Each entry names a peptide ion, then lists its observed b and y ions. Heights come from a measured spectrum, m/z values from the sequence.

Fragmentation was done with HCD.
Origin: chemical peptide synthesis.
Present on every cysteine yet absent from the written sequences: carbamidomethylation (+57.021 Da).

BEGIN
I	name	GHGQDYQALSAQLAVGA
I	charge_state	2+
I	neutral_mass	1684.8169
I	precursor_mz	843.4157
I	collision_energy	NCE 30
<p m="147.076" h="0.23"/> [y2]
<p m="195.088" h="0.23"/> [b2]
<p m="246.145" h="0.42"/> [y3]
<p m="317.182" h="0.10"/> [y4]
<p m="380.168" h="0.13"/> [b4]
<p m="429.180" h="0.28"/> [b8++]
<p m="430.266" h="0.10"/> [y5]
<p m="485.723" h="0.30"/> [b9++]
<p m="495.195" h="0.18"/> [b5]
<p m="529.239" h="0.32"/> [b10++]
<p m="564.757" h="0.28"/> [b11++]
<p m="628.786" h="1.00"/> [b12++]
<p m="658.258" h="0.14"/> [b6]
<p m="685.328" h="0.66"/> [b13++]
<p m="720.847" h="0.22"/> [b14++]
<p m="786.317" h="0.49"/> [b7]
<p m="857.354" h="0.77"/> [b8]
<p m="970.438" h="0.83"/> [b9]
<p m="1057.470" h="0.22"/> [b10]
<p m="1128.507" h="0.41"/> [b11]
<p m="1256.565" h="0.70"/> [b12]
<p m="1369.650" h="0.12"/> [b13]
<p m="1440.687" h="0.26"/> [b14]
END

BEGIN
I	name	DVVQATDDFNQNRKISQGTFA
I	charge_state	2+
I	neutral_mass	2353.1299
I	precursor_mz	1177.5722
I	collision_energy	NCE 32
<p m="215.103" h="1.00"/> [b2]
<p m="237.123" h="0.11"/> [y2]
<p m="314.171" h="0.54"/> [b3]
<p m="442.230" h="0.26"/> [b4]
<p m="513.267" h="0.23"/> [b5]
<p m="523.251" h="0.05"/> [y5]
<p m="610.283" h="0.12"/> [y6]
<p m="614.314" h="0.07"/> [b6]
<p m="755.892" h="0.10"/> [y13++]
<p m="813.405" h="0.18"/> [y14++]
<p m="816.392" h="0.04"/> [b14++]
<p m="851.462" h="0.07"/> [y8]
<p m="872.934" h="0.09"/> [b15++]
<p m="916.450" h="0.04"/> [b16++]
<p m="921.442" h="0.12"/> [y16++]
<p m="956.961" h="0.14"/> [y17++]
<p m="980.480" h="0.08"/> [b17++]
<p m="1007.563" h="0.07"/> [y9]
<p m="1020.990" h="0.14"/> [y18++]
<p m="1070.525" h="0.18"/> [y19++]
<p m="1120.059" h="0.08"/> [y20++]
<p m="1121.606" h="0.14"/> [y10]
<p m="1133.048" h="0.05"/> [b20++]
<p m="1249.665" h="0.07"/> [y11]
<p m="1363.708" h="0.06"/> [y12]
<p m="1510.776" h="0.06"/> [y13]
END

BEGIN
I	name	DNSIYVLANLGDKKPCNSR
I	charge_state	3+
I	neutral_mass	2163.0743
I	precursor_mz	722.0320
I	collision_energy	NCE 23
<p m="230.077" h="0.17"/> [b2]
<p m="317.109" h="0.20"/> [b3]
<p m="317.142" h="0.01"/> [y5++]
<p m="381.190" h="0.01"/> [y6++]
<p m="430.193" h="0.12"/> [b4]
<p m="445.237" h="0.10"/> [y7++]
<p m="502.751" h="0.02"/> [y8++]
<p m="531.261" h="0.02"/> [y9++]
<p m="587.803" h="0.02"/> [y10++]
<p m="593.257" h="0.05"/> [b5]
<p m="633.277" h="0.09"/> [y5]
<p m="644.825" h="0.06"/> [y11++]
<p m="680.344" h="0.19"/> [y12++]
<p m="692.325" h="0.04"/> [b6]
<p m="702.362" h="0.02"/> [b13++]
<p m="736.886" h="0.31"/> [y13++]
<p m="761.372" h="0.01"/> [y6]
<p m="766.409" h="0.01"/> [b14++]
<p m="786.420" h="0.33"/> [y14++]
<p m="805.409" h="0.01"/> [b7]
<p m="867.951" h="1.00"/> [y15++]
<p m="889.467" h="0.02"/> [y7]
<p m="924.493" h="0.15"/> [y16++]
<p m="968.009" h="0.16"/> [y17++]
END

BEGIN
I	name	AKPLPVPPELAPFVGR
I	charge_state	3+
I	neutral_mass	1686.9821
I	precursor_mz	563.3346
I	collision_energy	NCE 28
<p m="175.119" h="0.10"/> [y1]
<p m="200.139" h="0.11"/> [b2]
<p m="288.169" h="0.55"/> [y5++]
<p m="323.687" h="0.07"/> [y6++]
<p m="352.229" h="0.09"/> [b7++]
<p m="478.277" h="0.16"/> [y4]
<p m="493.277" h="0.08"/> [y9++]
<p m="521.818" h="0.11"/> [b10++]
<p m="541.803" h="0.93"/> [y10++]
<p m="557.337" h="0.20"/> [b11++]
<p m="575.330" h="1.00"/> [y5]
<p m="606.397" h="0.29"/> [b6]
<p m="639.864" h="0.08"/> [y12++]
<p m="646.367" h="0.14"/> [y6]
<p m="759.451" h="0.08"/> [y7]
<p m="929.545" h="0.18"/> [b9]
<p m="985.547" h="0.21"/> [y9]
<p m="1042.630" h="0.09"/> [b10]
<p m="1113.667" h="0.09"/> [b11]
END

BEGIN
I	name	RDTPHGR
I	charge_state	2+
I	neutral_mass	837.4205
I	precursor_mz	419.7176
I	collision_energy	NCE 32
<p m="175.119" h="1.00"/> [y1]
<p m="232.140" h="0.08"/> [y2]
<p m="272.135" h="0.40"/> [b2]
<p m="304.151" h="0.25"/> [b5++]
<p m="332.662" h="0.19"/> [b6++]
<p m="369.199" h="0.05"/> [y3]
<p m="373.183" h="0.20"/> [b3]
<p m="466.252" h="0.40"/> [y4]
<p m="567.300" h="0.53"/> [y5]
<p m="607.295" h="0.24"/> [b5]
<p m="664.316" h="0.31"/> [b6]
<p m="682.327" h="0.48"/> [y6]
END

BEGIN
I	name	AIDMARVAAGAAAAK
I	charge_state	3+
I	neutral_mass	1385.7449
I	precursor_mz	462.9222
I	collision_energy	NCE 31
<p m="147.113" h="0.12"/> [y1]
<p m="185.128" h="0.09"/> [b2]
<p m="218.150" h="0.09"/> [y2]
<p m="289.187" h="0.05"/> [y3]
<p m="300.155" h="0.03"/> [b3]
<p m="329.671" h="0.01"/> [b6++]
<p m="360.224" h="0.02"/> [y4]
<p m="431.261" h="0.01"/> [y5]
<p m="443.267" h="0.01"/> [y10++]
<p m="478.785" h="0.07"/> [y11++]
<p m="488.283" h="0.03"/> [y6]
<p m="514.271" h="0.01"/> [b11++]
<p m="544.306" h="0.18"/> [y12++]
<p m="559.320" h="0.04"/> [y7]
<p m="601.819" h="1.00"/> [y13++]
<p m="630.357" h="0.02"/> [y8]
<p m="658.361" h="0.06"/> [y14++]
<p m="729.425" h="0.01"/> [y9]
<p m="757.403" h="0.01"/> [b7]
<p m="956.498" h="0.01"/> [b10]
END

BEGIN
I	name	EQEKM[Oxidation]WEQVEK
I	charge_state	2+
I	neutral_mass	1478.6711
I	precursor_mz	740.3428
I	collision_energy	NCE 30
<p m="147.113" h="0.73"/> [y1]
<p m="258.108" h="0.47"/> [b2]
<p m="276.155" h="0.95"/> [y2]
<p m="375.224" h="0.53"/> [y3]
<p m="387.151" h="0.18"/> [b3]
<p m="489.205" h="0.04"/> [b7++]
<p m="503.282" h="0.47"/> [y4]
<p m="547.271" h="0.41"/> [y8++]
<p m="553.235" h="0.14"/> [b8++]
<p m="602.769" h="0.23"/> [b9++]
<p m="611.792" h="0.27"/> [y9++]
<p m="632.325" h="0.44"/> [y5]
<p m="662.281" h="0.19"/> [b5]
<p m="675.822" h="0.19"/> [y10++]
<p m="818.404" h="1.00"/> [y6]
<p m="848.361" h="0.17"/> [b6]
<p m="965.440" h="0.75"/> [y7]
<p m="977.403" h="0.17"/> [b7]
<p m="1093.535" h="0.38"/> [y8]
<p m="1105.462" h="0.08"/> [b8]
<p m="1204.530" h="0.22"/> [b9]
<p m="1222.577" h="0.39"/> [y9]
<p m="1333.573" h="0.07"/> [b10]
END